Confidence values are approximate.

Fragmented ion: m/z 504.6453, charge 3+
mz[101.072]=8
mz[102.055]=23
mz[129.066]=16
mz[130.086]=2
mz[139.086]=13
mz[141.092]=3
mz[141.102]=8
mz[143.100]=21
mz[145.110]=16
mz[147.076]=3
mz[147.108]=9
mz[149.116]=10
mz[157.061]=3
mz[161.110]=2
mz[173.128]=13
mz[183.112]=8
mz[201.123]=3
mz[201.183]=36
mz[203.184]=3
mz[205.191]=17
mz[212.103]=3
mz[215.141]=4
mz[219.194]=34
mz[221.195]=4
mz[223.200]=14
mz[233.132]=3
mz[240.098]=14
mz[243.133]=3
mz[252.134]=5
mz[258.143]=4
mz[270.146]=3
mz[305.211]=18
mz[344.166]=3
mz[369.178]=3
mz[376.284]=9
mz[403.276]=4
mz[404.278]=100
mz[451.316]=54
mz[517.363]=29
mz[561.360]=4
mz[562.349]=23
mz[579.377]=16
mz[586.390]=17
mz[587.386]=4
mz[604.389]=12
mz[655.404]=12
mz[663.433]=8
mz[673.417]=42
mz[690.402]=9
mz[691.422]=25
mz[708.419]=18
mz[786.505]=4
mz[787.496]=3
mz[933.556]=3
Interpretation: (+304.21)-VISSIEQK(+304.21)
P(correct): 98%
Modified residues: an iTRAQ 8-plex tag on the N-terminus and an iTRAQ 8-plex tag on K8
Molecular formula: C53[13C]14H118N16[15N]2O20
Calculated mass: 1510.9180 Da
Precursor mass error: -2.6 ppm
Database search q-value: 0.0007
Stretches of unproven order: none
Fragment matches:
immonium Q	101.072
immonium E	102.055
int. IS-CO	173.128
int. IS-H2O	183.112
int. IS	201.123
int. IE	243.133
intact tag	305.211
a1	376.284
b1	404.278
y1	451.316
b2	517.363
y2-H2O	561.360
y2-NH3	562.349
y2	579.377
b3-H2O	586.390
b3	604.389
a4	663.433
b4-H2O	673.417
y3-H2O	690.402
b4	691.422
y3	708.419
b5-H2O	786.505
b6	933.556

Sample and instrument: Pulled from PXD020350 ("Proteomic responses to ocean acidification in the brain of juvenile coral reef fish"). The sample was obtained from Acanthochromis polyacanthus. Conditions of this sample: material: whole brain; time: juvenile, 5 weeks old; extract: protein, tryptic peptides, SCX fractionated; mixed channels: control and elevated CO2 (short-term, long-term, inter-generational) for sensitive and tolerant parental phenotypes. Digestion was done with trypsin. Measured on Q Exactive HF.